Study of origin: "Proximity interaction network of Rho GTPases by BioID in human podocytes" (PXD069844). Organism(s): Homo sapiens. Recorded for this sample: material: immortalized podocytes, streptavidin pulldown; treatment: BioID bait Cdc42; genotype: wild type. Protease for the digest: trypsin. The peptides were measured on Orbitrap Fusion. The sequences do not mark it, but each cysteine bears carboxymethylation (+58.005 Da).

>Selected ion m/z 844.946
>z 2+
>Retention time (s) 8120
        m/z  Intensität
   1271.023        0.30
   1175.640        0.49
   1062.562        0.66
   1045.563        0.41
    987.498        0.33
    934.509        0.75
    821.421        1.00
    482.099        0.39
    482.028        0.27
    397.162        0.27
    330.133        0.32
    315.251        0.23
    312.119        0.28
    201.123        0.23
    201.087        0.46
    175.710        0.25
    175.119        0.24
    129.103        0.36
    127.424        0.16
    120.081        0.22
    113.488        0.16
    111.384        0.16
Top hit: EAEALLQLN[Deamidated]GDFLVR, moderate
Neutral mass: 1687.877 Da
Interpreted peaks:
ion	m/z
y7	821.421
y8	934.509
y9	1062.562
y10	1175.640
b2	201.087
b3	330.133
b3-18	312.119
y1	175.119
immonium F	120.081